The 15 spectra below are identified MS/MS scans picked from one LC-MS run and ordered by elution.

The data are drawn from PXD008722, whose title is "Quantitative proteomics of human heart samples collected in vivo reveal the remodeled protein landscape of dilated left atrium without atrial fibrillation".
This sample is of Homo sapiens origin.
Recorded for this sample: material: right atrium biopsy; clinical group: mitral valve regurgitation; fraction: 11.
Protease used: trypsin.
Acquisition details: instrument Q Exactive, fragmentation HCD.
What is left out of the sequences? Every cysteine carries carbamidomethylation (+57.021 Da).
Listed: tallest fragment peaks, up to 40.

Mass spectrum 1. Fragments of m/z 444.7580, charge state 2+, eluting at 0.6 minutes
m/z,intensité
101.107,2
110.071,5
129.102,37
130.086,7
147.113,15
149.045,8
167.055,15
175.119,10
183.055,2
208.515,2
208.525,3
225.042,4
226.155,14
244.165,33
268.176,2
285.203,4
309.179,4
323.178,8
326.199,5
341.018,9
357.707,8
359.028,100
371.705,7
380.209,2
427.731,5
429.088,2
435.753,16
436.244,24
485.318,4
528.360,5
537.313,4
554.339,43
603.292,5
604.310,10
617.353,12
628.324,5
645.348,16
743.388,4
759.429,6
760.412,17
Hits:
1) KRLSCPK (prob. 99%)
Fragment annotation:
  101.107 a1
  129.102 y1-H2O
  130.086 y1-NH3
  147.113 y1
  226.155 y2-H2O
  244.165 y2
  268.176 b2-NH3
  285.203 b2
  323.178 b5^2+
  371.705 b6^2+
  435.753 p-H2O^2+
  436.244 p-NH3^2+
  485.318 b4
  604.310 y5
  617.353 a5
  628.324 b5-NH3
  645.348 b5
  743.388 y6-NH3
  760.412 y6

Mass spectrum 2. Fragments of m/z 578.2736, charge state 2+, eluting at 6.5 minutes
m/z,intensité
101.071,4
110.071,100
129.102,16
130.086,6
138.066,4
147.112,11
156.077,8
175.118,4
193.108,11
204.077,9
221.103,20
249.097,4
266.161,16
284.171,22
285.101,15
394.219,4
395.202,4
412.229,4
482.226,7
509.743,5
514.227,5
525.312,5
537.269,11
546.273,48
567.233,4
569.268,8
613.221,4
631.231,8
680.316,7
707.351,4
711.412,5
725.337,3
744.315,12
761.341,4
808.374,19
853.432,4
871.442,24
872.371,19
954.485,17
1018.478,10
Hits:
1) HM[+15.9949]CSVLQHK (prob. 99%)
Fragment annotation:
  101.071 imm. Q
  110.071 imm. H
  129.102 y1-H2O
  130.086 y1-NH3
  147.112 y1
  221.103 b2-CH4SO
  266.161 y2-H2O
  284.171 y2
  285.101 b2
  394.219 y3-H2O
  395.202 y3-NH3
  412.229 y3
  509.743 y8^2+
  525.312 y4
  546.273 p-CH4SO^2+
  567.233 b5-CH4SO
  569.268 p-H2O^2+
  613.221 b5-H2O
  631.231 b5
  680.316 b6-CH4SO
  711.412 y6
  744.315 b6
  808.374 b7-CH4SO
  853.432 y7-H2O
  871.442 y7
  872.371 b7
  954.485 y8-CH4SO
  1018.478 y8

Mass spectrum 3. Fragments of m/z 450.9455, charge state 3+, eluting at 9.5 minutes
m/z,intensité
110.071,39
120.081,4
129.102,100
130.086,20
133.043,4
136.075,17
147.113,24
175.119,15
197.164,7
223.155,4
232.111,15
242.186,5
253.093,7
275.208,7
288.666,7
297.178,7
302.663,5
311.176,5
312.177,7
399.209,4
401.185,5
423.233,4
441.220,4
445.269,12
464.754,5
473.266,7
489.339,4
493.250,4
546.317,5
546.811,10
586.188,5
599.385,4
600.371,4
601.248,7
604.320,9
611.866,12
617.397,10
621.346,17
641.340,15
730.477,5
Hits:
1) KIQNHIQTLKK (prob. 99%)
Fragment annotation:
  110.071 imm. H
  129.102 y1-H2O
  130.086 y1-NH3
  147.113 y1
  242.186 b2
  275.208 y2
  302.663 b5-NH3^2+
  311.176 b5^2+
  423.233 b7-NH3^2+
  445.269 p-NH3^3+
  473.266 b8-H2O^2+
  489.339 y4
  493.250 internal-IQNH
  546.317 y9-H2O^2+
  546.811 y9-NH3^2+
  599.385 y5-H2O
  600.371 y5-NH3
  604.320 b5-NH3
  611.866 y10^2+
  617.397 y5
  621.346 b5
  730.477 y6

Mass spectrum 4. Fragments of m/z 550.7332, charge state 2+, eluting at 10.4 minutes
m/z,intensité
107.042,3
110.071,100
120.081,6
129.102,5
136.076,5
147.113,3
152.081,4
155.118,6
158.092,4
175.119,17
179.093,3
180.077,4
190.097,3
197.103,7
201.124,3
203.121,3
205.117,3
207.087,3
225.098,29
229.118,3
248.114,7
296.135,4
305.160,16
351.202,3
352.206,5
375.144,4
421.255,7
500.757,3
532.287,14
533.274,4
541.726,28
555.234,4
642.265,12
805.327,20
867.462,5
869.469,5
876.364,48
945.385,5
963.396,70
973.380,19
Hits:
1) HSAYSYCGR (prob. 99%)
Fragment annotation:
  110.071 imm. H
  136.076 imm. Y
  158.092 y1-NH3
  175.119 y1
  197.103 a2
  207.087 b2-H2O
  225.098 b2
  296.135 b3
  375.144 y3-NH3
  541.726 p-H2O^2+
  555.234 y4
  642.265 y5
  805.327 y6
  876.364 y7
  945.385 y8-H2O
  963.396 y8

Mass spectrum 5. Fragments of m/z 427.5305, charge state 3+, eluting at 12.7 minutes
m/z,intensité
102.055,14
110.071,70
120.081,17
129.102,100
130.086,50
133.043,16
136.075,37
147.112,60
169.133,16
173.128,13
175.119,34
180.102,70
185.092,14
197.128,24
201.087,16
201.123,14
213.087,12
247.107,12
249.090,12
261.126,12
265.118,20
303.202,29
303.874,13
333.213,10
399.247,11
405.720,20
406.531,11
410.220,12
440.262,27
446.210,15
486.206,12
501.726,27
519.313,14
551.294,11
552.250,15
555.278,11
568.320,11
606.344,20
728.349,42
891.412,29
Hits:
1) LM[+15.9949]EYCQHGVK (prob. 99%)
Fragment annotation:
  102.055 imm. E
  110.071 imm. H
  129.102 y1-H2O
  130.086 y1-NH3
  133.043 imm. C(cam)
  136.075 imm. Y
  147.112 y1
  197.128 b2-CH4SO
  261.126 b2
  303.202 y3
  440.262 y4
  446.210 y7^2+
  501.726 y8-H2O^2+
  551.294 y5-NH3
  568.320 y5
  728.349 y6
  891.412 y7

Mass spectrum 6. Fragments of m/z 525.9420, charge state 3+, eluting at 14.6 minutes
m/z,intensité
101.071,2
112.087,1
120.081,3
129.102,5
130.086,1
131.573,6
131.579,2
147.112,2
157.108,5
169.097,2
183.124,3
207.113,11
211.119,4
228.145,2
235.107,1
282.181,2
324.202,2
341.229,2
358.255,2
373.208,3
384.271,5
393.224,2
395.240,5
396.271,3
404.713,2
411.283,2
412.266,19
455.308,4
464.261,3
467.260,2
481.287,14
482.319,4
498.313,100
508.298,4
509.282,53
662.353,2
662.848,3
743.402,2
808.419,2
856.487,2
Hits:
1) SFQQTQIQNKPEK (prob. 90%)
Fragment annotation:
  101.071 imm. Q
  120.081 imm. F
  129.102 y1-H2O
  130.086 y1-NH3
  147.112 y1
  207.113 a2
  235.107 b2
  373.208 y3
  662.353 y11-H2O^2+
  662.848 y11-NH3^2+
  743.402 y6
  856.487 y7

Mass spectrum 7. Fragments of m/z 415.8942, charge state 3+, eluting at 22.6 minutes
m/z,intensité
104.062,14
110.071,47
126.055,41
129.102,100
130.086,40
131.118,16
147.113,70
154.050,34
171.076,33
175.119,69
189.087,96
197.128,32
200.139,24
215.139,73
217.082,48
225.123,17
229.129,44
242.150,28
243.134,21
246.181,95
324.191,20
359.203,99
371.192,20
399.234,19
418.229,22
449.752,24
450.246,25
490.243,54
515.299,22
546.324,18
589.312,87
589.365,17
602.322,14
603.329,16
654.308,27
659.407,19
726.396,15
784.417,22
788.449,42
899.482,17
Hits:
1) SEIQELKGDVK (prob. 99%)
Fragment annotation:
  129.102 y1-H2O
  130.086 y1-NH3
  147.113 y1
  189.087 a2
  217.082 b2
  246.181 y2
  371.192 internal-EIQ
  418.229 y4
  449.752 y8-H2O^2+
  450.246 y8-NH3^2+
  515.299 y9^2+
  546.324 y5
  659.407 y6
  788.449 y7
  899.482 y8-NH3

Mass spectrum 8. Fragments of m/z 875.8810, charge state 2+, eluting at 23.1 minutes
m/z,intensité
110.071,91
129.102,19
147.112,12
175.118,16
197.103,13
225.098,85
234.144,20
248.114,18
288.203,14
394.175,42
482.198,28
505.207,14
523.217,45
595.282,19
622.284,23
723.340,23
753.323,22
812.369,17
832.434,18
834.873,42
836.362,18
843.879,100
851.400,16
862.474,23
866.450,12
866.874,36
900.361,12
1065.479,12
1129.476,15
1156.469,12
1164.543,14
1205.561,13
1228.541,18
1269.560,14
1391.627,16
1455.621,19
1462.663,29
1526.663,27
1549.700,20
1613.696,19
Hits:
1) HSAGELQQM[+15.9949]MVECSK (prob. 95%)
Fragment annotation:
  110.071 imm. H
  129.102 y1-H2O
  147.112 y1
  197.103 a2
  225.098 b2
  234.144 y2
  394.175 y3
  482.198 b5
  505.207 y4-H2O
  523.217 y4
  595.282 b6
  622.284 y5
  723.340 b7
  753.323 y6
  836.362 y7-CH4SO
  843.879 p-CH4SO^2+
  851.400 b8
  866.874 p-H2O^2+
  900.361 y7
  1065.479 b10-CH4SO
  1129.476 b10
  1156.469 y9
  1164.543 b11-CH4SO
  1205.561 y10-CH4SO
  1228.541 b11
  1269.560 y10
  1391.627 y12-CH4SO
  1455.621 y12
  1462.663 y13-CH4SO
  1526.663 y13
  1549.700 y14-CH4SO
  1613.696 y14

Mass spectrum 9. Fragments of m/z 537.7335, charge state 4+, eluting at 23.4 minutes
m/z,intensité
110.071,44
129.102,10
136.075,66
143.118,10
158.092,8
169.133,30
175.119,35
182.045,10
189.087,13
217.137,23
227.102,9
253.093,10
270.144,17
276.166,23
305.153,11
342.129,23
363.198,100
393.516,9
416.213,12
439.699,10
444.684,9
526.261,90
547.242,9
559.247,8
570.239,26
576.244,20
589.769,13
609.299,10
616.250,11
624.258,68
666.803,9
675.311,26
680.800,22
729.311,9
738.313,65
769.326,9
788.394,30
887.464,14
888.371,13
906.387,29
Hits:
1) LMDHGQSHPEDIDM[+15.9949]YSTR (prob. 99%)
Fragment annotation:
  110.071 imm. H
  136.075 imm. Y
  158.092 y1-NH3
  175.119 y1
  189.087 internal-ST
  217.137 a2
  227.102 internal-PE
  253.093 internal-DH
  276.166 y2
  342.129 internal-PED
  363.198 y3
  526.261 y4
  570.239 internal-PEDID
  609.299 y5-CH4SO
  624.258 b11^2+
  680.800 b12^2+
  729.311 b13-H2O^2+
  738.313 b13^2+
  769.326 b7
  888.371 b8-H2O
  906.387 b8

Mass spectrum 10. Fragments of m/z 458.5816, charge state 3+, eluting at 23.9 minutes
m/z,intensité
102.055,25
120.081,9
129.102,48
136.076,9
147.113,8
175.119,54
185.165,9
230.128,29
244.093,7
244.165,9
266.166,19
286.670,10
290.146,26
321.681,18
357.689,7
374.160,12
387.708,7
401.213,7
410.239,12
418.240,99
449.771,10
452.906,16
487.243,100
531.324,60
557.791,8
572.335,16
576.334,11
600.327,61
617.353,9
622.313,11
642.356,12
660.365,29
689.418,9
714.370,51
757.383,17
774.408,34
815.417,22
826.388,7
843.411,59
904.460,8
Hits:
1) CRGILNEIKDR (prob. 99%)
Fragment annotation:
  102.055 imm. E
  175.119 y1
  244.093 internal-NE
  266.166 y4^2+
  290.146 y2
  321.681 y5-H2O^2+
  357.689 b6^2+
  374.160 b3
  387.708 y6^2+
  401.213 y3-NH3
  418.240 y3
  452.906 p-NH3^3+
  487.243 b4
  531.324 y4
  572.335 a5
  600.327 b5
  642.356 y5-H2O
  660.365 y5
  714.370 b6
  757.383 y6-NH3
  774.408 y6
  815.417 a7
  826.388 b7-NH3
  843.411 b7

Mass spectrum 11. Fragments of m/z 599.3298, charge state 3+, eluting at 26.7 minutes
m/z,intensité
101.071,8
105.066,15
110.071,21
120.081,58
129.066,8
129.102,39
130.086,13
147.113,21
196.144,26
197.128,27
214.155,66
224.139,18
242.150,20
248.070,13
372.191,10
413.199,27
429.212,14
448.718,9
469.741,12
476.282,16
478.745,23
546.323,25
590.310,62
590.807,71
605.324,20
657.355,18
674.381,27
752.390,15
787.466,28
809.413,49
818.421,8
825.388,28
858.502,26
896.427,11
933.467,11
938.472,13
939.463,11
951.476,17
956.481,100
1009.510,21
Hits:
1) HKLMEADIAIQGDKVK (prob. 90%)
Fragment annotation:
  101.071 imm. Q
  110.071 imm. H
  129.102 y1-H2O
  130.086 y1-NH3
  147.113 y1
  413.199 b7^2+
  469.741 b8^2+
  546.323 y5
  657.355 y6-NH3
  674.381 y6
  787.466 y7
  825.388 b7
  858.502 y8
  938.472 b8
  1009.510 b9
Likely also present: QIFGFESNKK, 2+, precursor 599.32. Ions: b2 242.150, y4 476.282, y5 605.324, y6 752.390, y7 809.413, y8 956.481

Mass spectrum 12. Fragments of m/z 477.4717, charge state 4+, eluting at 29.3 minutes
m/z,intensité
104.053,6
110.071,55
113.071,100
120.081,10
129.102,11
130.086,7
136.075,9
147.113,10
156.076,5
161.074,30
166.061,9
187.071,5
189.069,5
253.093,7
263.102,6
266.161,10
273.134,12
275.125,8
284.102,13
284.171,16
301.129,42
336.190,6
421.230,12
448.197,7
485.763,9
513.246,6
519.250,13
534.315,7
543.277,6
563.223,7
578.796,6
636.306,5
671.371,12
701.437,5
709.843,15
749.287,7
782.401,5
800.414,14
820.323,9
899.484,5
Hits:
1) GMYHFDADAVEHLHHK (prob. 99%)
Fragment annotation:
  104.053 imm. M
  110.071 imm. H
  120.081 imm. F
  129.102 y1-H2O
  130.086 y1-NH3
  136.075 imm. Y
  147.113 y1
  161.074 a2
  187.071 internal-DA
  189.069 b2
  263.102 internal-FD
  266.161 y2-H2O
  273.134 internal-YH-CO
  275.125 internal-HH
  284.171 y2
  301.129 internal-YH
  336.190 y5^2+
  421.230 y3
  448.197 internal-YHF
  485.763 y8^2+
  519.250 y13^3+
  534.315 y4
  543.277 y9^2+
  563.223 internal-YHFD
  578.796 y10^2+
  636.306 y11^2+
  671.371 y5
  709.843 y12^2+
  782.401 y6-H2O
  800.414 y6
  899.484 y7

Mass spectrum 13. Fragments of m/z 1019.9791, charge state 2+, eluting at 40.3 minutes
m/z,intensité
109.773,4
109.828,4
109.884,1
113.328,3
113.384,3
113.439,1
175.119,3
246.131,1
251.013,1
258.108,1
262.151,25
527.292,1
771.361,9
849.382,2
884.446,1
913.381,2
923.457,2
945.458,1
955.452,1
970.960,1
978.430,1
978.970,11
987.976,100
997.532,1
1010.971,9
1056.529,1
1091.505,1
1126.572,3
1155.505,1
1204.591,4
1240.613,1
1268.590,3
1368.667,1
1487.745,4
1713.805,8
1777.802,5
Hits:
1) EQIREDILENQFM[+15.9949]DSR (prob. 99%)
Fragment annotation:
  175.119 y1
  258.108 b2
  262.151 y2
  527.292 b4
  771.361 b6
  849.382 y7-CH4SO
  884.446 b7
  913.381 y7
  923.457 y15-CH4SO^2+
  955.452 y15^2+
  978.430 y8-CH4SO
  987.976 p-CH4SO^2+
  997.532 b8
  1010.971 p-H2O^2+
  1091.505 y9-CH4SO
  1126.572 b9
  1155.505 y9
  1204.591 y10-CH4SO
  1240.613 b10
  1268.590 y10
  1368.667 b11
  1713.805 b14-CH4SO
  1777.802 b14

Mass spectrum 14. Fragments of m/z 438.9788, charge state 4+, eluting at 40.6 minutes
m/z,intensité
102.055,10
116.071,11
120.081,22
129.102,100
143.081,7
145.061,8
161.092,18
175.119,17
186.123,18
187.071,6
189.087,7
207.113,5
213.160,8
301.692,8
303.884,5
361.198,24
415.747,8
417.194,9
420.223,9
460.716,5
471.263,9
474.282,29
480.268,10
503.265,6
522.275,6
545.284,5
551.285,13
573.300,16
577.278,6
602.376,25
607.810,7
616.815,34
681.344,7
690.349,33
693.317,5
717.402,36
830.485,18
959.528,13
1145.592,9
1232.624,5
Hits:
1) TSGKFSGEELDKLWR (prob. 99%)
Fragment annotation:
  102.055 imm. E
  120.081 imm. F
  145.061 internal-SG
  161.092 a2
  175.119 y1
  186.123 internal-GK
  187.071 internal-GE
  189.087 b2
  301.692 y4^2+
  361.198 y2
  415.747 y6^2+
  420.223 internal-SGKF
  471.263 y7-H2O^2+
  474.282 y3
  480.268 y7^2+
  503.265 y12^3+
  522.275 y13^3+
  551.285 y14^3+
  573.300 y9^2+
  602.376 y4
  607.810 y10-H2O^2+
  616.815 y10^2+
  681.344 y11-H2O^2+
  690.349 y11^2+
  717.402 y5
  830.485 y6
  959.528 y7
  1145.592 y9
  1232.624 y10

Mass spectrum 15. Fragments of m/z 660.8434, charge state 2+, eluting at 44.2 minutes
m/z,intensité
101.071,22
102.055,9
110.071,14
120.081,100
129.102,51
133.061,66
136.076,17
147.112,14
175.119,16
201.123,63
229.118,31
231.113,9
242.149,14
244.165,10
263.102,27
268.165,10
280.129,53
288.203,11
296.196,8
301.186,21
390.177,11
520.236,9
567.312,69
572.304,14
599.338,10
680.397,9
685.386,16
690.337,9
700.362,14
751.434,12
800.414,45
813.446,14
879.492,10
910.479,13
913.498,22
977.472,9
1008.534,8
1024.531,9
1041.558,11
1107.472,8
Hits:
1) DILKESNIQFN (prob. 99%)
Fragment annotation:
  101.071 imm. Q
  102.055 imm. E
  120.081 imm. F
  133.061 y1
  201.123 a2
  229.118 b2
  242.149 internal-IQ
  263.102 y2-NH3
  280.129 y2
  390.177 y3-H2O
  599.338 b5
  800.414 b7
  913.498 b8
  1024.531 b9-NH3
  1041.558 b9
Likely also present: LSLEQALPPEPK, 2+, precursor 661.37. Ions: y1 147.112, y2 244.165, y5 567.312, y6 680.397, y7 751.434, y8 879.492, y9 1008.534